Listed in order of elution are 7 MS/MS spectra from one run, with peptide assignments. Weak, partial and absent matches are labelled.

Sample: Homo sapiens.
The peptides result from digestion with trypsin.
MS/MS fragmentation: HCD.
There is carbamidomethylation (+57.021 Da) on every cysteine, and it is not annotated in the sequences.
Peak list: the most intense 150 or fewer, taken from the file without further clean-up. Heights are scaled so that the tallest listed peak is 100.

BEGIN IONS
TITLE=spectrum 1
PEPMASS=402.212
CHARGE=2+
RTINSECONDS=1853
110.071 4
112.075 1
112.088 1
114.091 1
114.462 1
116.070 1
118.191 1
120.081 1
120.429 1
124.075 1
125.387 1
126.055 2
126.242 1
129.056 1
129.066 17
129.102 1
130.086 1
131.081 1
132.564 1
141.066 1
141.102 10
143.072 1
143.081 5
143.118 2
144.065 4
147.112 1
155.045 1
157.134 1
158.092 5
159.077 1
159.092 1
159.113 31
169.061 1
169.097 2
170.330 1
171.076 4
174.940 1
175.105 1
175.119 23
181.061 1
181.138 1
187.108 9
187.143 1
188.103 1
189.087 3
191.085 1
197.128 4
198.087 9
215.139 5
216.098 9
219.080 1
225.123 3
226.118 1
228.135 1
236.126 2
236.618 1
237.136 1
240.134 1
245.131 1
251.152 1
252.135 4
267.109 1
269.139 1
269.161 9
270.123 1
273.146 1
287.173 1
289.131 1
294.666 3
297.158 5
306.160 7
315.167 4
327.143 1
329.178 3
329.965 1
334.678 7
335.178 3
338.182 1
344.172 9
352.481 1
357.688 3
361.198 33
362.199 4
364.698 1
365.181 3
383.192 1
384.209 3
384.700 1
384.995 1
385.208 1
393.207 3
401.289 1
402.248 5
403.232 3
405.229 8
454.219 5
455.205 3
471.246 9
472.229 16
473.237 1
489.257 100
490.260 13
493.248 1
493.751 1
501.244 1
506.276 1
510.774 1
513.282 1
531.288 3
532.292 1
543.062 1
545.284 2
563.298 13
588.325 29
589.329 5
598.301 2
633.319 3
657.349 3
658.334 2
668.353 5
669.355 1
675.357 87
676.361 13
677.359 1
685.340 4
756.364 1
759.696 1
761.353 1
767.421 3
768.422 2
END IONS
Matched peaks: 112.088 imm. R-NH3 | 129.066 b2+ | 131.081 int(AS-CO) | 141.066 int(AS-H2O) | 158.092 y1-NH3+ | 159.077 int(AS) | 159.092 imm. W | 159.113 int(SV-CO) | 169.097 int(SV-H2O) | 175.119 y1+ | 187.108 int(SV) | 188.103 a3+ | 198.087 b3-H2O+ | 216.098 b3+ | 228.135 int(VQ) | 287.173 a4+ | 294.666 y4++ | 297.158 b4-H2O+ | 315.167 b4+ | 329.178 y5-H2O++ | 338.182 y5++ | 344.172 y2-NH3+ | 361.198 y2+ | 362.199 y2+ iso1 | 364.698 y6-H2O++ | 393.207 precursor-H2O++ | 471.246 y3-H2O+ | 472.229 y3-NH3+ | 473.237 y3-NH3+ iso1 | 489.257 y3+ | 490.260 y3+ iso1 | 501.244 int(SVQW) | 588.325 y4+ | 589.329 y4+ iso1 | 657.349 y5-H2O+ | 658.334 y5-NH3+ | 675.357 y5+ | 676.361 y5+ iso1 | 677.359 y5+ iso2
Likeliest peptide: GASVQWR (confidence 98%)
Matched intensity: 70% | Backbone bonds with an ion: 5 of 6 | Species: Homo sapiens

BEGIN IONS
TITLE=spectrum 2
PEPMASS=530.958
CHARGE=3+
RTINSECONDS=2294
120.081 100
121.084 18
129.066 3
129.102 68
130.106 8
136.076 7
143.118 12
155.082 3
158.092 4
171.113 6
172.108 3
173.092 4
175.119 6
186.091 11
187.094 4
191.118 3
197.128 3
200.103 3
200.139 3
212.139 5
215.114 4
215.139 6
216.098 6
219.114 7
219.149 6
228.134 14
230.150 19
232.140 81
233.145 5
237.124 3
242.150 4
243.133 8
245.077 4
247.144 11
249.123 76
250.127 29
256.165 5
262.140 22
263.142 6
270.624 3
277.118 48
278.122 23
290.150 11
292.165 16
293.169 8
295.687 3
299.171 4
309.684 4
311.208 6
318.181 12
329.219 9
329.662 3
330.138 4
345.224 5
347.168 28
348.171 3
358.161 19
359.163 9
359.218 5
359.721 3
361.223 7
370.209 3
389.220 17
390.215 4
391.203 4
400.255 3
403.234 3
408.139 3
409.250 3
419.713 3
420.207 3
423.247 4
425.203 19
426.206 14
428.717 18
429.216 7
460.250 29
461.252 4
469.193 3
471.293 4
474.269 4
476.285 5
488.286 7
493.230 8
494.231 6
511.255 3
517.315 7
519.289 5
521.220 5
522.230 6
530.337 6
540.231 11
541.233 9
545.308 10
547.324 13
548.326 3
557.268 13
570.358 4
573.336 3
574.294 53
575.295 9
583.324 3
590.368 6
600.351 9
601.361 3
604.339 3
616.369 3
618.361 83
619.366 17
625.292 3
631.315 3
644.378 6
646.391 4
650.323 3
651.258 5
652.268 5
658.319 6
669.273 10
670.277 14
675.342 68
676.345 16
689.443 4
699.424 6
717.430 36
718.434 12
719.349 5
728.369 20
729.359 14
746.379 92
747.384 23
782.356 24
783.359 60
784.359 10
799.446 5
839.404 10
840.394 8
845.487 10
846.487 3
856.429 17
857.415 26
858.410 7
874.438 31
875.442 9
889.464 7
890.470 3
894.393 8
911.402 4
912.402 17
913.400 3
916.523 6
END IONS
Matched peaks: 120.081 imm. F | 121.084 imm. F iso1 | 143.118 int(AV-CO) | 155.082 int(AT-H2O) | 158.092 y1-NH3+ | 171.113 int(AV) | 172.108 int(QA-CO) | 173.092 int(AT) | 175.119 y1+ | 191.118 int(FA-CO) | 200.103 int(QA) | 200.139 int(VQ-CO) | 212.139 b2-H2O+ | 215.114 y2-NH3+ | 216.098 int(TN) | 219.114 int(FA) | 219.149 int(VF-CO) | 228.134 int(VQ) | 230.150 b2+ | 232.140 y2+ | 233.145 y2+ iso1 | 242.150 int(AAV) | 247.144 int(VF) | 290.150 int(FAA) | 299.171 int(AVQ) | 309.684 b6++ | 311.208 b3-H2O+ | 318.181 int(VFA) | 329.219 b3+ | 329.662 y6-NH3++ | 330.138 y3-NH3+ | 347.168 y3+ | 348.171 y3+ iso1 | 359.218 b7++ | 359.721 b7++ iso1 | 370.209 int(AAVQ) | 389.220 int(VFAA) | 423.247 b8++ | 428.717 y8-H2O++ | 429.216 y8-H2O++ iso1 | 460.250 y4+ | 461.252 y4+ iso1 | 476.285 b4+ | 547.324 b5+ | 548.326 b5+ iso1 | 557.268 y5-NH3+ | 574.294 y5+ | 575.295 y5+ iso1 | 590.368 a6+ | 600.351 b6-H2O+ | 618.361 b6+ | 619.366 b6+ iso1 | 658.319 y6-NH3+ | 675.342 y6+ | 676.345 y6+ iso1 | 699.424 b7-H2O+ | 717.430 b7+ | 718.434 b7+ iso1 | 728.369 y7-H2O+ | 729.359 y7-NH3+ | 746.379 y7+ | 747.384 y7+ iso1 | 845.487 b8+ | 846.487 b8+ iso1 | 856.429 y8-H2O+ | 857.415 y8-NH3+ | 874.438 y8+ | 875.442 y8+ iso1 | 916.523 b9+
Likeliest peptide: TKVFAAVQATNLDGR (confidence 99%)
Matched intensity: 58% | Backbone bonds with an ion: 13 of 14 | Species: Homo sapiens

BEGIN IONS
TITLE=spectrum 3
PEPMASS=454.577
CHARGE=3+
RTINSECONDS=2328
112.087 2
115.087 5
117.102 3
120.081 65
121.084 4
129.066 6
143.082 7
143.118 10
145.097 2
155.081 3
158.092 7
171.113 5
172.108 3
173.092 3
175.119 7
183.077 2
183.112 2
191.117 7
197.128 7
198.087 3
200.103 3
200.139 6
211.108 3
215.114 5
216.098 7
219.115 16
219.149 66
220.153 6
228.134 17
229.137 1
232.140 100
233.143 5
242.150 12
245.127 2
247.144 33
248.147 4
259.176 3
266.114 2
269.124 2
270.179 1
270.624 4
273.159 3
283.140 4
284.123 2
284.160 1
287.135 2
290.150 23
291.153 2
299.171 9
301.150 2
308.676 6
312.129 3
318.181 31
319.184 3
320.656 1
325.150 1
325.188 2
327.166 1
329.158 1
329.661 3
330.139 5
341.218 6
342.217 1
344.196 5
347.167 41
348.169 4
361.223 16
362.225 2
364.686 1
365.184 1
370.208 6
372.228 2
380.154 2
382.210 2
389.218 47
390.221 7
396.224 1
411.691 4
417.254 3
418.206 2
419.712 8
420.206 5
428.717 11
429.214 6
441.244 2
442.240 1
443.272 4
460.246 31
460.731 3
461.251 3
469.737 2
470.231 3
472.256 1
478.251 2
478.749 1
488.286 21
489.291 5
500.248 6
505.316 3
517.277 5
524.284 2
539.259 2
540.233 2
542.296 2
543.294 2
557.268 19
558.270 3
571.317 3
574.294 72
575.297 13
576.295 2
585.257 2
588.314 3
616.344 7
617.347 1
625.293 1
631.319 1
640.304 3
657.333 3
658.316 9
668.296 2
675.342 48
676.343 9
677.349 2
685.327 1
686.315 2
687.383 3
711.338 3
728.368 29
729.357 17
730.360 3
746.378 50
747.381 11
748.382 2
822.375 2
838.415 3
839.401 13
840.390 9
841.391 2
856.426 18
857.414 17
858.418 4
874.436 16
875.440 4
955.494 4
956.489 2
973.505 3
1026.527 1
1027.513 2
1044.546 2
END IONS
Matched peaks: 112.087 imm. R-NH3 | 115.087 int(AA-CO) | 120.081 imm. F | 121.084 imm. F iso1 | 143.082 int(AA) | 143.118 int(AV-CO) | 145.097 int(AT-CO) | 155.081 int(AT-H2O) | 158.092 y1-NH3+ | 171.113 int(AV) | 172.108 int(QA-CO) | 173.092 int(AT) | 175.119 y1+ | 191.117 int(FA-CO) | 198.087 int(TN-H2O) | 200.103 int(QA) | 200.139 int(VQ-CO) | 215.114 y2-NH3+ | 216.098 int(TN) | 219.115 int(FA) | 219.149 a2+ | 220.153 a2+ iso1 | 228.134 int(VQ) | 229.137 int(VQ) iso1 | 232.140 y2+ | 233.143 y2+ iso1 | 242.150 int(AAV) | 247.144 b2+ | 248.147 b2+ iso1 | 269.124 int(ATN-H2O) | 283.140 int(QAT-H2O) | 287.135 int(ATN) | 290.150 int(FAA) | 291.153 int(FAA) iso1 | 299.171 int(AVQ) | 301.150 int(QAT) | 318.181 b3+ | 319.184 b3+ iso1 | 329.158 y3-H2O+ | 329.661 y6-NH3++ | 330.139 y3-NH3+ | 347.167 y3+ | 348.169 y3+ iso1 | 361.223 a4+ | 362.225 a4+ iso1 | 364.686 y7-H2O++ | 370.208 int(AAVQ) | 389.218 b4+ | 390.221 b4+ iso1 | 428.717 y8-H2O++ | 442.240 y4-H2O+ | 460.246 y4+ | 461.251 y4+ iso1 | 478.251 y9-H2O++ | 478.749 y9-H2O++ iso1 | 488.286 b5+ | 489.291 b5+ iso1 | 557.268 y5-NH3+ | 558.270 y5-NH3+ iso1 | 574.294 y5+ | 575.297 y5+ iso1 | 576.295 y5+ iso2 | 616.344 b6+ | 617.347 b6+ iso1 | 657.333 y6-H2O+ | 658.316 y6-NH3+ | 675.342 y6+ | 676.343 y6+ iso1 | 677.349 y6+ iso2 | 687.383 b7+ | 728.368 y7-H2O+ | 729.357 y7-NH3+ | 730.360 y7-NH3+ iso1 | 746.378 y7+ | 747.381 y7+ iso1 | 748.382 y7+ iso2 | 856.426 y8-H2O+ | 857.414 y8-NH3+ | 858.418 y8-NH3+ iso1 | 874.436 y8+ | 875.440 y8+ iso1 | 955.494 y9-H2O+ | 956.489 y9-H2O+ iso1 | 973.505 y9+ | 1026.527 y10-H2O+ | 1027.513 y10-NH3+ | 1044.546 y10+
Likeliest peptide: VFAAVQATNLDGR (confidence 99%)
Matched intensity: 85% | Backbone bonds with an ion: 11 of 12 | Species: Homo sapiens

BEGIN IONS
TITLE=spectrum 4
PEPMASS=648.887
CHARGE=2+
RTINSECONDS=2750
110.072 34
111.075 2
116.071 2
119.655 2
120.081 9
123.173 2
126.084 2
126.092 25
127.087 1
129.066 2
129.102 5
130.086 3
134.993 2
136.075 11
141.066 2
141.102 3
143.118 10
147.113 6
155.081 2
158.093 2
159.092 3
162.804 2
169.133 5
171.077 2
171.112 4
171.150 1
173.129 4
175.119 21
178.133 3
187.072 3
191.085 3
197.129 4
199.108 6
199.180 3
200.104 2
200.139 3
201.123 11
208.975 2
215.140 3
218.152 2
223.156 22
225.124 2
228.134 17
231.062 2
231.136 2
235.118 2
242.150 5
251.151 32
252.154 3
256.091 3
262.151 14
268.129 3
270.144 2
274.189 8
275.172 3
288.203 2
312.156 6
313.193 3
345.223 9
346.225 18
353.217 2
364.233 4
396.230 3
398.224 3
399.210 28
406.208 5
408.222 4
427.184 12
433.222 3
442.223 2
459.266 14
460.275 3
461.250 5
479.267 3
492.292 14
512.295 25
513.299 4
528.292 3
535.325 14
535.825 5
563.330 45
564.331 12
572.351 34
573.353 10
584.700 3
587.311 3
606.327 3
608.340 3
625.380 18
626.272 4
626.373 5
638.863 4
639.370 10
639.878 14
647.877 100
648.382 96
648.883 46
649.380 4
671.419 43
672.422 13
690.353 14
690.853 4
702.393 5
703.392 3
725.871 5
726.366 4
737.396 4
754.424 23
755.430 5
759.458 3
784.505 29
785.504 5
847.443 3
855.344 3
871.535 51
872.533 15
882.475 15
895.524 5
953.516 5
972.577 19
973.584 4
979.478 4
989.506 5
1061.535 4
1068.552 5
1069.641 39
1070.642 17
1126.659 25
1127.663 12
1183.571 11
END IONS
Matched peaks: 143.118 a1+ | 158.093 y1-NH3+ | 171.112 b1+ | 175.119 y1+ | 200.139 a2+ | 228.134 b2+ | 288.203 y2+ | 345.223 y3+ | 408.222 b4-H2O+ | 459.266 y4+ | 535.325 y10++ | 535.825 y10++ iso1 | 572.351 y5+ | 573.353 y5+ iso1 | 608.340 b6-H2O+ | 639.878 precursor-H2O++ | 648.883 precursor++ | 649.380 precursor++ iso1 | 671.419 y6+ | 672.422 y6+ iso1 | 784.505 y7+ | 785.504 y7+ iso1 | 871.535 y8+ | 872.533 y8+ iso1 | 972.577 y9+ | 973.584 y9+ iso1 | 1069.641 y10+ | 1070.642 y10+ iso1 | 1126.659 y11+ | 1127.663 y11+ iso1
Likeliest peptide: [+42.0106]-KGPTSLVLNGIR (confidence 99%)
Matched intensity: 36% | Backbone bonds with an ion: 11 of 11 | Species: Homo sapiens

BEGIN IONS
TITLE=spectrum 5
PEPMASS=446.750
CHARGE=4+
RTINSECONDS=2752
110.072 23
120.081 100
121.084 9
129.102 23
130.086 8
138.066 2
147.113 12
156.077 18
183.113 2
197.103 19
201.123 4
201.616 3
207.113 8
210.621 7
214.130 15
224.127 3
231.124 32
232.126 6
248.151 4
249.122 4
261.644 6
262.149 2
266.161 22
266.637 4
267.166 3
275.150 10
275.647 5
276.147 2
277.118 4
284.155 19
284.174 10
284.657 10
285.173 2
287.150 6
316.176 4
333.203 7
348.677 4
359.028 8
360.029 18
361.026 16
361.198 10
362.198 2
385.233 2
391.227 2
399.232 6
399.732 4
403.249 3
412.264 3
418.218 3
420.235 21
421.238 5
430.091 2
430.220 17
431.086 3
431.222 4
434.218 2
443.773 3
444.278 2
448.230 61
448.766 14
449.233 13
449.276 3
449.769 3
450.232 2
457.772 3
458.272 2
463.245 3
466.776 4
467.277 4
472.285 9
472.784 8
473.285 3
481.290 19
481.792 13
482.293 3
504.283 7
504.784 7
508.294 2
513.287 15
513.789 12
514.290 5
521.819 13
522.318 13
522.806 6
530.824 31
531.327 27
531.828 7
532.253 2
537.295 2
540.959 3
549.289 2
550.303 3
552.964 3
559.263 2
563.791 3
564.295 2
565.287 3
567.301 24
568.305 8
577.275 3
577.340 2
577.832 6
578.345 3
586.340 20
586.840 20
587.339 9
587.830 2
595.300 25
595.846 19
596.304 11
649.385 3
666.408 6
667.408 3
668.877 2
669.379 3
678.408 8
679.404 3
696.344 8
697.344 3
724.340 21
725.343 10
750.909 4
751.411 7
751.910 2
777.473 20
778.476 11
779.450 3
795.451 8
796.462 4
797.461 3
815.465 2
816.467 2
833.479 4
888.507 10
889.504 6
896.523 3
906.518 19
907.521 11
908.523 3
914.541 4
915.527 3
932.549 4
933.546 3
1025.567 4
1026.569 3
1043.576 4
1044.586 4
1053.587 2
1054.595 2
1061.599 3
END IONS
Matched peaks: 110.072 imm. H | 120.081 imm. F | 121.084 imm. F iso1 | 129.102 y1-H2O+ | 130.086 y1-NH3+ | 147.113 y1+ | 197.103 b2-NH3+ | 214.130 b2+ | 266.161 y2-H2O+ | 267.166 y2-H2O+ iso1 | 284.174 y2+ | 333.203 a3+ | 361.198 b3+ | 362.198 b3+ iso1 | 412.264 y3+ | 430.220 b4-H2O+ | 431.222 b4-H2O+ iso1 | 481.290 y7++ | 481.792 y7++ iso1 | 482.293 y7++ iso2 | 530.824 y8++ | 531.327 y8++ iso1 | 531.828 y8++ iso2 | 563.791 b9++ | 564.295 b9++ iso1 | 567.301 a5+ | 568.305 a5+ iso1 | 586.340 y9-H2O++ | 586.840 y9-H2O++ iso1 | 587.339 y9-H2O++ iso2 | 595.300 b5+ | 596.304 b5+ iso1 | 668.877 y10++ | 669.379 y10++ iso1 | 696.344 a6+ | 697.344 a6+ iso1 | 724.340 b6+ | 725.343 b6+ iso1 | 750.909 b12++ | 751.411 b12++ iso1 | 751.910 b12++ iso2
Likeliest peptide: GRFSFEVFRFVKHK (confidence 99%)
Matched intensity: 45% | Backbone bonds with an ion: 10 of 13 | Species: Homo sapiens

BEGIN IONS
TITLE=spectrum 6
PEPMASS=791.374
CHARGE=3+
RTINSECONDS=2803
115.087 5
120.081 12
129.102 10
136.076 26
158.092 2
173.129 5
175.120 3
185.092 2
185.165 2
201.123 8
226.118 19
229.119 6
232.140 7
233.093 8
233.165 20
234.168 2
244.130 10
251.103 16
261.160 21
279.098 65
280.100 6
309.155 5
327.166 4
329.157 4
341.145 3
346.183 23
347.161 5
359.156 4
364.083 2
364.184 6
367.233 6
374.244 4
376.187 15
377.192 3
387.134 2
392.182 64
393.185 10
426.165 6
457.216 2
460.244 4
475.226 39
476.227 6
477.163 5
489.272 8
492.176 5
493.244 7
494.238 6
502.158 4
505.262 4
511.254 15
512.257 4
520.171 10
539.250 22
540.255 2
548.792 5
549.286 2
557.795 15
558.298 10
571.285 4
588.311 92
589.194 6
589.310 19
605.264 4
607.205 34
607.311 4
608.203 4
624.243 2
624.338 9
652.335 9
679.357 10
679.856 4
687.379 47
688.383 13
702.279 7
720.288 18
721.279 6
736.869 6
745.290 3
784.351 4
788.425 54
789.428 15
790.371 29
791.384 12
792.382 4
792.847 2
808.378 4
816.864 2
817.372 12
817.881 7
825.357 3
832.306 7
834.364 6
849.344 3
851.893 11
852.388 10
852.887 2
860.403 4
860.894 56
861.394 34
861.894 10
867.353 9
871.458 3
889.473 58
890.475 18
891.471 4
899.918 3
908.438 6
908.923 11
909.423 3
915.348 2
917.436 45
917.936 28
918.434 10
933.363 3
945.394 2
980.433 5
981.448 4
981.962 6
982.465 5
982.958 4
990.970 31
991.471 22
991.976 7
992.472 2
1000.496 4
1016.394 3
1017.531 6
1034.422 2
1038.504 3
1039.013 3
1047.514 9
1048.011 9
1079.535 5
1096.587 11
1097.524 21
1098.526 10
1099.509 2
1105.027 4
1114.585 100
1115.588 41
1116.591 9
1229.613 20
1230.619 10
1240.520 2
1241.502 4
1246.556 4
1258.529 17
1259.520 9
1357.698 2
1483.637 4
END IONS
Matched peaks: 120.081 imm. F | 136.076 imm. Y | 158.092 y1-NH3+ | 173.129 int(LS-CO) | 175.120 y1+ | 201.123 int(LS) | 226.118 int(PQ) | 229.119 int(DL) | 232.140 y2+ | 233.165 int(LF-CO) | 234.168 int(LF-CO) iso1 | 244.130 int(DK) | 251.103 a2+ | 261.160 int(LF) | 279.098 b2+ | 280.100 b2+ iso1 | 309.155 int(PQT-H2O) | 327.166 int(PQT) | 329.157 y3-NH3+ | 341.145 int(DPQ) | 346.183 y3+ | 359.156 int(DKD) | 364.184 a3+ | 374.244 int(LFL) | 376.187 int(DLF) | 377.192 int(DLF) iso1 | 392.182 b3+ | 393.185 b3+ iso1 | 457.216 y4-H2O+ | 475.226 y4+ | 476.227 y4+ iso1 | 489.272 int(DLFL) | 511.254 a4+ | 512.257 a4+ iso1 | 539.250 b4+ | 540.255 b4+ iso1 | 548.792 y10-H2O++ | 549.286 y10-NH3++ | 557.795 y10++ | 558.298 y10++ iso1 | 571.285 y5-NH3+ | 588.311 y5+ | 589.310 y5+ iso1 | 624.338 a5+ | 652.335 b5+ | 679.357 y12++ | 679.856 y12++ iso1 | 687.379 y6+ | 688.383 y6+ iso1 | 736.869 y13++ | 788.425 y7+ | 789.428 y7+ iso1 | 808.378 y14-NH3++ | 834.364 b14-NH3++ | 851.893 y15-NH3++ | 852.388 y15-NH3++ iso1 | 852.887 y15-NH3++ iso2 | 860.403 y15++ | 871.458 y8-H2O+ | 889.473 y8+ | 890.475 y8+ iso1 | 891.471 y8+ iso2 | 908.438 y16-NH3++ | 981.962 y17-NH3++ | 982.465 y17-NH3++ iso1 | 982.958 y17-NH3++ iso2 | 1000.496 y9-NH3+ | 1017.531 y9+ | 1038.504 y18-NH3++ | 1039.013 y18-NH3++ iso1 | 1114.585 y10+ | 1115.588 y10+ iso1 | 1116.591 y10+ iso2 | 1229.613 y11+ | 1230.619 y11+ iso1 | 1240.520 b10-NH3+ | 1357.698 y12+
Likeliest peptide: YDLFLSCDKDPQTTVIENGR via the M+1 peak (confidence 55%) or YDLFLSCDKDPQ[+0.9840]TTVIENGR (confidence 35%)
A deamidated peptide is hard to tell from a heavier isotope of the unmodified one.
Species: Homo sapiens

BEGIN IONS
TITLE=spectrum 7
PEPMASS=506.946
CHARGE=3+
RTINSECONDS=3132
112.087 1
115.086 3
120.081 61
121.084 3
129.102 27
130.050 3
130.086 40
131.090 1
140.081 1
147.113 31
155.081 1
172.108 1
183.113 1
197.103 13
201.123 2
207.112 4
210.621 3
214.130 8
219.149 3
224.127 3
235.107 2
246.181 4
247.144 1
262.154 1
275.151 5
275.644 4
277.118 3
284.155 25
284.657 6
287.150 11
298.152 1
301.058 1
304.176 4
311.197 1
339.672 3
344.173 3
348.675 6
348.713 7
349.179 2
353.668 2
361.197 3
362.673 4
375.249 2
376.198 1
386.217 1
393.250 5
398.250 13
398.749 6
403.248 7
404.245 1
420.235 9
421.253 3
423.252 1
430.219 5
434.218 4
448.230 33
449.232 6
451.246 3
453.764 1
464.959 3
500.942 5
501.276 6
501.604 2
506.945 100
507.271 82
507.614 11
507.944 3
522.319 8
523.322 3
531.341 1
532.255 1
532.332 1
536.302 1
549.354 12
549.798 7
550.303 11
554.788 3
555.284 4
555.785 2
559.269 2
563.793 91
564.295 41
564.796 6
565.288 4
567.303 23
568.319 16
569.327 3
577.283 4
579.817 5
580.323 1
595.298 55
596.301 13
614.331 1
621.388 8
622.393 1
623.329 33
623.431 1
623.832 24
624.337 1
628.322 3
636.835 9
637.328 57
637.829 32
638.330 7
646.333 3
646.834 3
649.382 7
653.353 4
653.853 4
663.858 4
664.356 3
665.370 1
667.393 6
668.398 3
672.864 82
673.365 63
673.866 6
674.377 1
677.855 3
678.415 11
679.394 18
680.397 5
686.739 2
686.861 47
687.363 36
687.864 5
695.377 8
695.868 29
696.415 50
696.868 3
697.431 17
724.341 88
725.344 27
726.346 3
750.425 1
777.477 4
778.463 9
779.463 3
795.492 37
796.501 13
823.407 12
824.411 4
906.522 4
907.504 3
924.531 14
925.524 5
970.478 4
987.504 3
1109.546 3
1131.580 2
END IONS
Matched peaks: 112.087 imm. R-NH3 | 120.081 imm. F | 121.084 imm. F iso1 | 129.102 y1-H2O+ | 130.086 y1-NH3+ | 131.090 y1-NH3+ iso1 | 147.113 y1+ | 197.103 b2-NH3+ | 207.112 int(FS-CO) | 214.130 b2+ | 219.149 int(VF-CO) | 235.107 int(FS) | 246.181 y2+ | 247.144 int(VF) | 277.118 int(FE) | 298.152 b5++ | 304.176 int(RF) | 344.173 b3-NH3+ | 348.713 y5++ | 353.668 b6-H2O++ | 361.197 b3+ | 362.673 b6++ | 393.250 y3+ | 398.250 y6++ | 398.749 y6++ iso1 | 403.248 int(VFR) | 420.235 a4+ | 430.219 b4-H2O+ | 448.230 b4+ | 449.232 b4+ iso1 | 451.246 int(FRF) | 453.764 y7-H2O++ | 500.942 precursor-H2O+++ | 501.276 precursor-H2O+++ iso1 | 506.945 precursor+++ | 531.341 y4-H2O+ | 536.302 y8++ | 549.354 y4+ | 554.788 b9-H2O++ | 555.284 b9-NH3++ | 555.785 b9-NH3++ iso1 | 563.793 b9++ | 564.295 b9++ iso1 | 564.796 b9++ iso2 | 567.303 a5+ | 577.283 b5-H2O+ | 579.817 y9++ | 580.323 y9++ iso1 | 595.298 b5+ | 596.301 b5+ iso1 | 628.322 b10-H2O++ | 637.328 b10++ | 637.829 b10++ iso1 | 638.330 b10++ iso2 | 653.353 y10++ | 653.853 y10++ iso1 | 677.855 b11-H2O++ | 679.394 y5-NH3+ | 680.397 y5-NH3+ iso1 | 686.861 b11++ | 687.363 b11++ iso1 | 687.864 b11++ iso2 | 696.415 y5+ | 724.341 b6+ | 725.344 b6+ iso1 | 726.346 b6+ iso2 | 778.463 y6-NH3+ | 779.463 y6-NH3+ iso1 | 795.492 y6+ | 796.501 y6+ iso1 | 823.407 b7+ | 824.411 b7+ iso1 | 906.522 y7-H2O+ | 907.504 y7-NH3+ | 924.531 y7+ | 970.478 b8+ | 1109.546 b9-NH3+
Likeliest peptide: GRFSFEVFRFVK (confidence 99%)
Matched intensity: 66% | Backbone bonds with an ion: 10 of 11 | Species: Homo sapiens